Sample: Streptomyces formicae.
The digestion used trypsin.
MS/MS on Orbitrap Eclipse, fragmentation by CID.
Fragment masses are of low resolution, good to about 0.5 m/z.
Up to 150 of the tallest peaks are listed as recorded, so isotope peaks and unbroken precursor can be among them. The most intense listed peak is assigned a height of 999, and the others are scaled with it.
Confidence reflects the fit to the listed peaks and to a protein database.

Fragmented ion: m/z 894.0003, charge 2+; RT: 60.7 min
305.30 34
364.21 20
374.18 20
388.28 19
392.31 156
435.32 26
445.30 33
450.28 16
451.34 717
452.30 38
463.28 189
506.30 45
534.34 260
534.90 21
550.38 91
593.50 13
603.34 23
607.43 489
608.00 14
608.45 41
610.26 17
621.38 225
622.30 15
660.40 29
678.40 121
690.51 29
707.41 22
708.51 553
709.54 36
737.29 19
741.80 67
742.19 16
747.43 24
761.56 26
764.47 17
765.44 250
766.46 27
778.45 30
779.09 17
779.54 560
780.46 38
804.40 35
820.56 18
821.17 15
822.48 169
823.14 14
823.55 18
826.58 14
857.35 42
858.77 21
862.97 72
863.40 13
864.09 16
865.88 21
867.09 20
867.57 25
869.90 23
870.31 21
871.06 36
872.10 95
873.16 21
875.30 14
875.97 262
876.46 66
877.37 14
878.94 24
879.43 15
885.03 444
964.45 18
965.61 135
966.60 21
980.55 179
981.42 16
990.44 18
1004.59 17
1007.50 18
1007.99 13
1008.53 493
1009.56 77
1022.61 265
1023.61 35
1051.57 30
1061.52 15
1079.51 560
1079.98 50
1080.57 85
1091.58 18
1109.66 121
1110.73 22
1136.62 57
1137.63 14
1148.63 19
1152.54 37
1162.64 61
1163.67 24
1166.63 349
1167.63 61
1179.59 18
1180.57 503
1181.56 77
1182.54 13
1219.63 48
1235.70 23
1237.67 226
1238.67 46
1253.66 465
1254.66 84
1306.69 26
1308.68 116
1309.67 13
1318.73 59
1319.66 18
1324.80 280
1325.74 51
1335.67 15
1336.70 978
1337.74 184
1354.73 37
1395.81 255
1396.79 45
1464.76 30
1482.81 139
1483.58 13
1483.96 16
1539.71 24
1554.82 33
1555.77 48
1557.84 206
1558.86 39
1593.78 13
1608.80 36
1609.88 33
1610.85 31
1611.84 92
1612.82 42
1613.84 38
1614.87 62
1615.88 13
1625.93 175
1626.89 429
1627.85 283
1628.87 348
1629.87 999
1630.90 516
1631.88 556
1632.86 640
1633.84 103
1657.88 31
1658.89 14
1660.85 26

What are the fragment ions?
b12 = 1336.70, y1 = 451.34, y5 = 779.54, b9 = 1079.51, y4 = 708.51, b10 = 1180.57, b8 = 1008.53, y3 = 607.43, y10 = 1253.66, precursor-H2O 2+ = 885.03, y9 = 1166.63, y11 = 1324.80, y7 = 1022.61, b3 = 534.34, y12 = 1395.81, b6 = 765.44, b11 = 1237.67, b4 = 621.38, b2 = 463.28, b12 iso1 = 1337.74, a8 = 980.55, b7 = 822.48, b1 = 392.31, y6 = 965.61, y8 = 1109.66, b5 = 678.40, a12 = 1308.68, y2 = 550.38, y10 iso1 = 1254.66, b8 iso1 = 1009.56, b10 iso1 = 1181.56, b10-H2O = 1162.64, y9 iso1 = 1167.63, b12-H2O = 1318.73, y11 iso1 = 1325.74, b11-H2O = 1219.63, b11 iso1 = 1238.67, y12 iso1 = 1396.79, a3 = 506.30, y5 iso1 = 780.46, y1 iso1 = 452.30, y4 iso1 = 709.54, y7 iso1 = 1023.61, b7-H2O = 804.40, b2-H2O = 445.30, a9 = 1051.57, y4-H2O = 690.51, b5-H2O = 660.40, b6 iso1 = 766.46, y5-H2O = 761.56, y11-H2O = 1306.69, a2 = 435.32, b10-H2O iso1 = 1163.67, b6-H2O = 747.43, b4-H2O = 603.34, y10-H2O = 1235.70, y8 iso1 = 1110.73, y6 iso1 = 966.60, b12-H2O iso1 = 1319.66, b4 iso1 = 622.30

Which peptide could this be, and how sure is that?
[TMTpro]-SAASGSGWATGVK[TMTpro] (prob. 99%)

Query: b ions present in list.
b1, b2, b3, b4, b5, b6, b7, b8, b9, b10, b11 and b12.